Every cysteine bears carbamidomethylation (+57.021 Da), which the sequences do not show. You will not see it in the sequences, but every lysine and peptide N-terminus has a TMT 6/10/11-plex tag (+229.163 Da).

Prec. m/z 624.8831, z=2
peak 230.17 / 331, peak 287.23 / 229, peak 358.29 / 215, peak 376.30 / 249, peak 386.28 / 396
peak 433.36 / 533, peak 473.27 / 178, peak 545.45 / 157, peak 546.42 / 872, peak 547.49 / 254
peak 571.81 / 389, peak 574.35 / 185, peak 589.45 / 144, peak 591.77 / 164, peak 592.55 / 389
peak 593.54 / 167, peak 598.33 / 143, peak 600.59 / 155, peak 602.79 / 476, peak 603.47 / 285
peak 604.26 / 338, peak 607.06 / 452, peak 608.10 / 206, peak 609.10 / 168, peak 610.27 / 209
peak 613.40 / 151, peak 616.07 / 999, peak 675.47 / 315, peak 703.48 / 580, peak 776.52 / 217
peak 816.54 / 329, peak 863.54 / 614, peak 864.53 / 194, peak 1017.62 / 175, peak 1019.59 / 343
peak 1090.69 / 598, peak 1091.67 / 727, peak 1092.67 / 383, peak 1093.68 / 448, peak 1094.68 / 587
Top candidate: GVSTEIGK, 99%
Calculated monoisotopic mass: 1247.7491 Da | Precursor error: +2.0 ppm | Share of listed intensity explained: 46% | Cleavages seen: 7 of 7 | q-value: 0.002 | Taxon: Mus musculus | Precursor neutral mass: 1247.752 Da | Specificity: one end was not made by the enzyme | Order not shown by the fragments: none
Interpreted peaks: 287.23 -> b1, 358.29 -> a2 or y1-18, 376.30 -> y1, 386.28 -> b2, 433.36 -> y2, 473.27 -> b3, 546.42 -> y3, 547.49 -> y3 13C, 574.35 -> b4, 616.07 -> precursor-18(2+), 675.47 -> y4, 703.48 -> b5, 776.52 -> y5, 816.54 -> b6, 863.54 -> y6, 864.53 -> y6 13C

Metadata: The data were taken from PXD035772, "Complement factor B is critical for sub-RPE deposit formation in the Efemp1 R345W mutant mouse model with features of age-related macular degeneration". Sample organism: Mus musculus. The protein sample was treated with trypsin for digestion. Spectra were recorded on Orbitrap Fusion Lumos using CID fragmentation. Fragment m/z values are accurate only to about 0.5.